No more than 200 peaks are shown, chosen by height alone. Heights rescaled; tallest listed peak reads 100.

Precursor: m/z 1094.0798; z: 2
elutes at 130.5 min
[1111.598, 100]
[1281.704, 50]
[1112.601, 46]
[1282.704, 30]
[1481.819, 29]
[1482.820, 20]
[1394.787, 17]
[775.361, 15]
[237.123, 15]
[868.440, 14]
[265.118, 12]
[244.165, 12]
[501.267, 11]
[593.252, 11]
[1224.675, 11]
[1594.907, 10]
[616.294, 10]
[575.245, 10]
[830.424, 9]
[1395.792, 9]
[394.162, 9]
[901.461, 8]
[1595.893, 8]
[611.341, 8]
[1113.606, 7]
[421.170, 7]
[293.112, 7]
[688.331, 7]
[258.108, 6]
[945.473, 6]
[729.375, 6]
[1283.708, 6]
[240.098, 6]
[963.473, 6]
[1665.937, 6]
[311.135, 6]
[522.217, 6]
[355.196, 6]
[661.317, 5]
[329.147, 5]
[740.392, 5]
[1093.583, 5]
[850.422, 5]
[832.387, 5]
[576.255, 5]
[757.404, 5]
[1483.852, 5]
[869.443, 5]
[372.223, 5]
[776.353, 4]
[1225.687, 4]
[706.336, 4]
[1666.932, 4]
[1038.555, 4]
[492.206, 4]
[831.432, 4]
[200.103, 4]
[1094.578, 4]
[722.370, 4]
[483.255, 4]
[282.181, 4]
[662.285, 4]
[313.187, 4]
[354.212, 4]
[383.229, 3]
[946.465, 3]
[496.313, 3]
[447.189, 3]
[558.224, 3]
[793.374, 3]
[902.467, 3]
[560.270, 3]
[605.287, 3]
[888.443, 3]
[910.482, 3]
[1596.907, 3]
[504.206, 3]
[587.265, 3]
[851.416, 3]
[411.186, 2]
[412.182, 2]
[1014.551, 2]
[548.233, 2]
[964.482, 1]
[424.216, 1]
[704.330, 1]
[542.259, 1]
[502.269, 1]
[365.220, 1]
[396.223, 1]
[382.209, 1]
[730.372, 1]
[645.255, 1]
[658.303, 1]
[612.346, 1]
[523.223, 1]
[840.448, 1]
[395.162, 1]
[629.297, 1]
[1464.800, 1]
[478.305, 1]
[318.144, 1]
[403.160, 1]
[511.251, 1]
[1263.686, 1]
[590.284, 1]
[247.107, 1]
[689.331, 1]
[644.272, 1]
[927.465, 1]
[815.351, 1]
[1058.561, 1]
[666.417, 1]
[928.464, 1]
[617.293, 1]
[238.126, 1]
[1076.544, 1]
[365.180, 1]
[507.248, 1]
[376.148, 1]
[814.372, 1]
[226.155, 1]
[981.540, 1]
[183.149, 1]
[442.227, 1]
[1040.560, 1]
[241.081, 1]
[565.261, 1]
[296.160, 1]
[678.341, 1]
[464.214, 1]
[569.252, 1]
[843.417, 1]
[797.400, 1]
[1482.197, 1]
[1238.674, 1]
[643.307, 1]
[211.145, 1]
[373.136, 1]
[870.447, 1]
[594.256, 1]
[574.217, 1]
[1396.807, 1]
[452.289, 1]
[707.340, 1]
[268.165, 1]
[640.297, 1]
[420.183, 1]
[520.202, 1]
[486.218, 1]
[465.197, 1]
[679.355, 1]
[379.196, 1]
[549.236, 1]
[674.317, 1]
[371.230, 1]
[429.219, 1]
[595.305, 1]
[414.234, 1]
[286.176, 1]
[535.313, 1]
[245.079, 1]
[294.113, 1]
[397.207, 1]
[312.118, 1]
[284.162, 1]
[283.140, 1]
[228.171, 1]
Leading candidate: TYEQALSLGIPLATLDEQPK
Estimated confidence: very strong
PTMs: none
Error: -0.9 ppm
Cleavages seen: 17 of 19
Neutral mass: 2186.145 Da
Stretches of unproven order: T1-Y2, P19-K20
Peak identities: 244.165 is y(2) | 372.223 is y(3) | 501.267 is y(4) | 616.294 is y(5) | 729.375 is y(6) | 830.424 is y(7) | 901.461 is y(8) | 1014.551 is y(9) | 1111.598 is y(10) | 1224.675 is y(11) | 1281.704 is y(12) | 1394.787 is y(13) | 1481.819 is y(14) | 1594.907 is y(15) | 1665.937 is y(16) | 265.118 is b(2) | 394.162 is b(3) | 522.217 is b(4) | 593.252 is b(5) | 706.336 is b(6) | 793.374 is b(7) | 963.473 is b(9) | 226.155 is y(2)-18 | 354.212 is y(3)-18 | 355.196 is y(3)-17 | 483.255 is y(4)-18 | 1263.686 is y(12)-18 | 1464.800 is y(14)-17 | 247.107 is b(2)-18 | 376.148 is b(3)-18 | 504.206 is b(4)-18 | 575.245 is b(5)-18 | 688.331 is b(6)-18 | 775.361 is b(7)-18 | 776.353 is b(7)-17 | 888.443 is b(8)-18 | 945.473 is b(9)-18 | 1058.561 is b(10)-18 | 237.123 is a(2) | 565.261 is a(5) | 678.341 is a(6) | 183.149 is int(IP-28) | 200.103 is int(QA) | 211.145 is int(IP) | 240.098 is int(EQ-18) | 258.108 is int(EQ) | 268.165 is int(GIP) | 282.181 is int(PLA) | 286.176 is int(LAT) | 293.112 is int(YE) | 311.135 is int(EQA-18) | 313.187 is int(QAL) | 329.147 is int(EQA) | 371.230 is int(LSLG) | 373.136 is int(DEQ) | 383.229 is int(PLAT) | 403.160 is int(YEQ-18) | 421.170 is int(YEQ) | 442.227 is int(EQAL) | 486.218 is int(LDEQ) | 492.206 is int(YEQA) | 496.313 is int(PLATL) | 611.341 is int(PLATLD) | 238.126 is a(2) isotope | 294.113 is int(YE) isotope | 395.162 is b(3) isotope | 502.269 is y(4) isotope | 523.223 is b(4) isotope | 594.256 is b(5) isotope | 612.346 is int(PLATLD) isotope | 617.293 is y(5) isotope | 689.331 is b(6)-18 isotope | 707.340 is b(6) isotope | 730.372 is y(6) isotope | 831.432 is y(7) isotope | 902.467 is y(8) isotope | 964.482 is b(9) isotope | 1112.601 is y(10) isotope | 1113.606 is y(10) 2nd isotope | 1225.687 is y(11) isotope | 1282.704 is y(12) isotope | 1283.708 is y(12) 2nd isotope | 1395.792 is y(13) isotope | 1396.807 is y(13) 2nd isotope | 1482.820 is y(14) isotope | 1666.932 is y(16) isotope

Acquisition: Source species: Chlamydomonas reinhardtii. Sample details: material: soluble secretome of mating gametes; extract: SDS-PAGE gel slice, tryptic digest. Cleavage enzyme: trypsin. Instrument = Orbitrap Fusion.